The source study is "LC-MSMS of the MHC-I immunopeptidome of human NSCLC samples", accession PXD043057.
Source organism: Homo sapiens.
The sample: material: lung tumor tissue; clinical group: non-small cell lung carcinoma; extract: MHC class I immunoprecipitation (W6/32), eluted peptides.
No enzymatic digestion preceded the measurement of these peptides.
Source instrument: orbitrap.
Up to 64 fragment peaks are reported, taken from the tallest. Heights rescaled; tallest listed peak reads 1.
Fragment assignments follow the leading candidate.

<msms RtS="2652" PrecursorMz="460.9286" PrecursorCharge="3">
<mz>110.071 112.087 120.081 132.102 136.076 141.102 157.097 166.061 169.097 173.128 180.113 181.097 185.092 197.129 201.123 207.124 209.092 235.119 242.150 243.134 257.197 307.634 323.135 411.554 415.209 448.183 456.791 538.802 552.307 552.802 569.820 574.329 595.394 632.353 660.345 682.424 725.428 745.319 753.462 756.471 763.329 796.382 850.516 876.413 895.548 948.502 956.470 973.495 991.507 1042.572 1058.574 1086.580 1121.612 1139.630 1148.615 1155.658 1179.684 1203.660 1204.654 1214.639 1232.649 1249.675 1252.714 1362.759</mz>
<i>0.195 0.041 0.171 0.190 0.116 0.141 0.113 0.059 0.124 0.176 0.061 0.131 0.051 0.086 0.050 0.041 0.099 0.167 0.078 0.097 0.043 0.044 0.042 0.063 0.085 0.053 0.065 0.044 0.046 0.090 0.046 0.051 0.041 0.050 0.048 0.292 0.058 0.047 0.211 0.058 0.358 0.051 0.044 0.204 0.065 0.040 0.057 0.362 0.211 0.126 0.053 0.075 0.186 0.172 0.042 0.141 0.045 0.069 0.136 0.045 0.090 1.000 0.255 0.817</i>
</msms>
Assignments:
| m/z | ion |
|---|---|
| 132.102 | y1 +L |
| 756.471 | y6 |
| 456.791 | y7++ +R |
| 1155.658 | y9 +NE |
| 1252.714 | y10 +P |
| 1121.612 | b9 |
| 1249.675 | b10 +Q |
| 242.150 | y2-H2O |
| 243.134 | y2-NH3 |
| 895.548 | y7-NH3 |
| 569.820 | y9-NH3++ |
| 209.092 | b2-NH3 |
| 323.135 | b3-NH3 |
| 991.507 | b8-NH3 |
| 552.307 | b9-H2O++ |
| 552.802 | b9-NH3++ |
| 1232.649 | b10-NH3 |
| 112.087 | R-NH3 immonium |
Call: QPNERQVRIQL [0.99]
PTMs: none | Chemical formula: C58H101N21O18 | Calculated mass: 1379.7633 Da | Intensity explained: 34% | Cleavages seen: 6 of 10 | Neutral mass: 1379.764 Da